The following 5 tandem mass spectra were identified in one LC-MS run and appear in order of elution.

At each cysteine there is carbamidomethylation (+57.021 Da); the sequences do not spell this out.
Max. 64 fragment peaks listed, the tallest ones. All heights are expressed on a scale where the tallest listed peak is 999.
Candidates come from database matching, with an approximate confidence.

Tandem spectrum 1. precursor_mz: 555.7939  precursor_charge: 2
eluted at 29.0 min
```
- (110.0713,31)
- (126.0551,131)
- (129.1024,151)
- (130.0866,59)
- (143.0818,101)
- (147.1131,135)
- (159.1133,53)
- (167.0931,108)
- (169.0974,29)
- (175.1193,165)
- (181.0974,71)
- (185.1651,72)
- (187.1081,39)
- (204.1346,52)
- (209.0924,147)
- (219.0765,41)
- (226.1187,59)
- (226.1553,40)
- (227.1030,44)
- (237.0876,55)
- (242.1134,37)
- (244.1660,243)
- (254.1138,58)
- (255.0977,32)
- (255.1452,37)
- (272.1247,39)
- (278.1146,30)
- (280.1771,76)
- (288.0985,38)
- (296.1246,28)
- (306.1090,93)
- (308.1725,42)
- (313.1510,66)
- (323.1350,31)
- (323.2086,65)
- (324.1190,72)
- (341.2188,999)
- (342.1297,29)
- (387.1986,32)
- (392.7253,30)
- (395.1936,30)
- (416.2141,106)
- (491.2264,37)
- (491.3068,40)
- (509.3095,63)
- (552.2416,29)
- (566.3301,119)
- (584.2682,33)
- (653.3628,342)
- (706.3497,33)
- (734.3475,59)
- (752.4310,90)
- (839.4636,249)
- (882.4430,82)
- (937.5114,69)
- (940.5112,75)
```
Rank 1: (ac)-QTSVSGPAPPK
Posterior probability: 0.99
Also possible: none found
Modifications: acetylation on the N-terminus; Intensity explained: 63%; From protein: Synapsin-1 (SYN1, P17600)
Peak assignments: y1 147.1131, y2 244.1660, y3 341.2188, y5 509.3095, y6 566.3301, y7 653.3628, y8 752.4310, y9 839.4636, y10 940.5112, b2 272.1247, y1-H2O 129.1024, y1-NH3 130.0866, y2-H2O 226.1553, y3-H2O 323.2086, b2-H2O 254.1138, b2-NH3 255.0977, b3-NH3 342.1297, b6-H2O 584.2682, a1 143.0818, internal SV-CO 159.1133, internal PA 169.0974, internal SV 187.1081, internal GPA 226.1187, internal SGP 242.1134, internal SGPA 313.1510

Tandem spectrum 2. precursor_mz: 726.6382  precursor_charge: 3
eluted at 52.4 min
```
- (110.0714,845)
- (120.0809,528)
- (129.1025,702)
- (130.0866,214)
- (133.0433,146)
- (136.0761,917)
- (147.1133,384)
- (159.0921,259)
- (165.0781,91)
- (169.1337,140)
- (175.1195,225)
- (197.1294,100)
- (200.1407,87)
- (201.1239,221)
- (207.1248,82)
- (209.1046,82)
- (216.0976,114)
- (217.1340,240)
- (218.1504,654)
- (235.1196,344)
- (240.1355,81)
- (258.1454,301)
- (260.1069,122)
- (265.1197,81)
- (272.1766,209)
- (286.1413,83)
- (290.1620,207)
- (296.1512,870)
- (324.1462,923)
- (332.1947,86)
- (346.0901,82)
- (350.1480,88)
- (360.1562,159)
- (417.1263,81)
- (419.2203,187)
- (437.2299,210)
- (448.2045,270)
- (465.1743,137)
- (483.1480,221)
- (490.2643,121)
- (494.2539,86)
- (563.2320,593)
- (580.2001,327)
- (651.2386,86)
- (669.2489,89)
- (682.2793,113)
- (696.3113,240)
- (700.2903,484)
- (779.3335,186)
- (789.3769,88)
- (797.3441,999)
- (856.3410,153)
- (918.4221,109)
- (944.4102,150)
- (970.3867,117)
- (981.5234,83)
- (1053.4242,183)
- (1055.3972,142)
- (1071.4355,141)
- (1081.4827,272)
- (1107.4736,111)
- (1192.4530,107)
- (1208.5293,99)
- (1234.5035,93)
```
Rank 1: HWIGSDCNTYFPHN(deam)DDAK
Posterior probability: 0.99
Also possible: none found
Modifications: deamidation on N14; Intensity explained: 83%; From protein: Disintegrin and metalloproteinase domain-containing protein 22 (ADAM22, Q9P0K1)
Peak assignments: y1 147.1133, y2 218.1504, y4 448.2045, y5 563.2320, y6 700.2903, y7 797.3441, y8 944.4102, y9 1107.4736, y10 1208.5293, b2 324.1462, b3 437.2299, b4 494.2539, b6 696.3113, b7 856.3410, b8 970.3867, b9 1071.4355, b10 1234.5035, y1-H2O 129.1025, y1-NH3 130.0866, y2-H2O 200.1407, y2-NH3 201.1239, y6-H2O 682.2793, y7-H2O 779.3335, b3-H2O 419.2203, b9-H2O 1053.4242, a2 296.1512, internal PH-CO 207.1248, internal NT 216.0976, internal PH 235.1196, internal IGS-H2O 240.1355, internal IGS 258.1454, internal TY 265.1197, internal N(deam)DD 346.0901, internal PHN(deam) 350.1480, internal N(deam)DDA 417.1263, internal PHN(deam)D 465.1743, internal HN(deam)DD 483.1480, internal PHN(deam)DD 580.2001, internal PHN(deam)DDA 651.2386, immonium H 110.0714, immonium F 120.0809, immonium C(cam) 133.0433, immonium Y 136.0761, immonium W 159.0921

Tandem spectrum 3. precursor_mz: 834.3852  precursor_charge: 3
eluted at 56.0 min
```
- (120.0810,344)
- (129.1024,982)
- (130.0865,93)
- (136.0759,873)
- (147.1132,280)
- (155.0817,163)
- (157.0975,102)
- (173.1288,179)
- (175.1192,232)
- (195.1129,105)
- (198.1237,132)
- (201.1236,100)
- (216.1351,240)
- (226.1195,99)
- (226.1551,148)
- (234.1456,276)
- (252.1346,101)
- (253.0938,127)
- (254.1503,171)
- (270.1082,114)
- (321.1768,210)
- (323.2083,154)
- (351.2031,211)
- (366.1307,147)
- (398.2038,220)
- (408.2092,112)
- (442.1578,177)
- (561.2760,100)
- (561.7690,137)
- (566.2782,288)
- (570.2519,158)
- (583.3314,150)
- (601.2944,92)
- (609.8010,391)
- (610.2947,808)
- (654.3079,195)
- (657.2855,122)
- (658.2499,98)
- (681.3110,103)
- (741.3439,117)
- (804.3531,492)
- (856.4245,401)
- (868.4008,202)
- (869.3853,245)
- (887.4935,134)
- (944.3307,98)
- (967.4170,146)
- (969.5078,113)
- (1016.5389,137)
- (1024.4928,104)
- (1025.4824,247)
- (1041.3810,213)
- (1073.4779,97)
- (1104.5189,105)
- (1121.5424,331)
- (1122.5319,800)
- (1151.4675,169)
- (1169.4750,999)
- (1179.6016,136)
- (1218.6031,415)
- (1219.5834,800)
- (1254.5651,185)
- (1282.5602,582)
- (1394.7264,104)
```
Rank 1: KPGDGDSFYSDIPPGVSTN(deam)SASSSK
Posterior probability: 0.99
Also possible: none found
Modifications: deamidation on N19; Intensity explained: 72%; From protein: Disintegrin and metalloproteinase domain-containing protein 22 (ADAM22, Q9P0K1)
Peak assignments: y1 147.1132, y2 234.1456, y3 321.1768, y4 408.2092, y6 566.2782, y7 681.3110, y9 869.3853, y11 1025.4824, y12 1122.5319, y12^2+ 561.7690, y13 1219.5834, y13^2+ 610.2947, b2 226.1551, b4 398.2038, b6 570.2519, b7 657.2855, b8 804.3531, b9 967.4170, b11 1169.4750, b12 1282.5602, y1-H2O 129.1024, y1-NH3 130.0865, y2-H2O 216.1351, y12-H2O 1104.5189, y13-H2O^2+ 601.2944, b11-H2O 1151.4675, a12 1254.5651, internal PG 155.0817, internal GV 157.0975, internal PP 195.1129, internal PPG 252.1346, internal PGV 254.1503, internal PGD 270.1082, internal PPGV 351.2031, internal YSD 366.1307, internal PGDGD 442.1578, immonium F 120.0810, immonium Y 136.0759

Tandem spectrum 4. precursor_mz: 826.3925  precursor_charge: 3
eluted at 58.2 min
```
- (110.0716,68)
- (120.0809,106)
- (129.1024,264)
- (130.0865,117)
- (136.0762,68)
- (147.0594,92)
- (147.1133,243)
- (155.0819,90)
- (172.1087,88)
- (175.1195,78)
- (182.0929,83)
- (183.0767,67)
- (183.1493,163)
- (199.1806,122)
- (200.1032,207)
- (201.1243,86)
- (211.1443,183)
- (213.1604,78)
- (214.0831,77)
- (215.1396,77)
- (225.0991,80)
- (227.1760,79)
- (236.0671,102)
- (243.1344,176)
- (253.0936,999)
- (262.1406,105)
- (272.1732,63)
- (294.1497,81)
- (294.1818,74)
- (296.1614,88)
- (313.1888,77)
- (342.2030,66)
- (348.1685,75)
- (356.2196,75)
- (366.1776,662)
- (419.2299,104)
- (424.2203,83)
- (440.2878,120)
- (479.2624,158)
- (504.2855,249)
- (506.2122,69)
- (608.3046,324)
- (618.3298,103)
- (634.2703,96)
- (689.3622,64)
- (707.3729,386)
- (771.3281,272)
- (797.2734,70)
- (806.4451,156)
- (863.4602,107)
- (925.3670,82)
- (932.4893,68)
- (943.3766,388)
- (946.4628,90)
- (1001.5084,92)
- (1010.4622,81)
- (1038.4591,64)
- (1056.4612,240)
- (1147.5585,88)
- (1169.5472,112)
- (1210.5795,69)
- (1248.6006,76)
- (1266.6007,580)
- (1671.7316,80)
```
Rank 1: (carb)-DHIIEVVGSSMPLIGDHQDEDK
Posterior probability: 0.90
Also possible: none found
Modifications: carbamylation on the N-terminus; Intensity explained: 30%; From protein: Synapsin-1 (SYN1, P17600)
Peak assignments: y1 147.1133, y2 262.1406, y4 506.2122, y5 634.2703, y6 771.3281, y8 943.3766, y9 1056.4612, y10 1169.5472, y11 1266.6007, y1-H2O 129.1024, y1-NH3 130.0865, y8-H2O 925.3670, y9-H2O 1038.4591, y11-H2O 1248.6006, internal IEV 342.2030, internal IIE 356.2196, immonium H 110.0716

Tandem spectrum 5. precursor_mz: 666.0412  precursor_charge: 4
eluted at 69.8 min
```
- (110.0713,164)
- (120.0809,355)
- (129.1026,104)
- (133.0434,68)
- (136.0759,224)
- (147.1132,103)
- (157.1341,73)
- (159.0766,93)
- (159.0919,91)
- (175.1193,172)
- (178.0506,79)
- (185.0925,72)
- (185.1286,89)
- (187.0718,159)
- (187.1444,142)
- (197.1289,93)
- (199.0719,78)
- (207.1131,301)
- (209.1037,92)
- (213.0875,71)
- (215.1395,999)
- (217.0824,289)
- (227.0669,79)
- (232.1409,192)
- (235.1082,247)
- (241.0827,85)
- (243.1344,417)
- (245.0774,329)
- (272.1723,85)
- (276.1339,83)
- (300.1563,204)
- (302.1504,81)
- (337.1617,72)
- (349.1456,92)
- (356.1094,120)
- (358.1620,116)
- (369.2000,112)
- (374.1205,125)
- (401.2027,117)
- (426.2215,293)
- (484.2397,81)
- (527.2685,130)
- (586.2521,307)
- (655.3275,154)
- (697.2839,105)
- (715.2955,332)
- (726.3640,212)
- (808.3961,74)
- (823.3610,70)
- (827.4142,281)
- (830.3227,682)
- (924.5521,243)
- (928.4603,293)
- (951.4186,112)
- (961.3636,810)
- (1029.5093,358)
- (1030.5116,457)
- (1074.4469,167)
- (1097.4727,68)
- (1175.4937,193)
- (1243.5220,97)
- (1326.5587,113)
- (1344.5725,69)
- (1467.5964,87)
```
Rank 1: LEDEEQLAHQYETIMDECGHGR isolated at M+1
Posterior probability: 0.90
Also possible: none found
Modifications: only the fixed ones; Intensity explained: 56%; From protein: Synaptic vesicle glycoprotein 2B (SV2B, Q7L1I2)
Peak assignments: y1 175.1193, y2 232.1409, y3 369.2000, y4 426.2215, y5 586.2521, y6 715.2955, y7 830.3227, y8 961.3636, y9 1074.4469, y10 1175.4937, y12 1467.5964, b2 243.1344, b3 358.1620, b21^2+ 1243.5220, y6-H2O 697.2839, y6-H2O^2+ 349.1456, a2 215.1395, internal LA-CO 157.1341, internal LA 185.1286, internal AH 209.1037, internal ED-CO 217.0824, internal ED-H2O 227.0669, internal ED 245.0774, internal AHQ 337.1617, internal EDE-H2O 356.1094, internal EDE 374.1205, immonium H 110.0713, immonium C(cam) 133.0434, immonium Y 136.0759

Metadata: The sample originates from Homo sapiens. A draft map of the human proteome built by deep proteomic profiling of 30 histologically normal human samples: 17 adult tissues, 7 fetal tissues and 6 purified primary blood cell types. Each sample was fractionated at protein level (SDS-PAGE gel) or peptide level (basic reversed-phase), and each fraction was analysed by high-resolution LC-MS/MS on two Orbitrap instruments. Sample conditions: clinical group: histologically normal; time: adult; material: frontal cortex; extract: SDS-PAGE gel protein fractionation; method: gel fractionation, LTQ Orbitrap Elite; fraction: 10. Protease for the digest: trypsin. Fragmentation technique: HCD.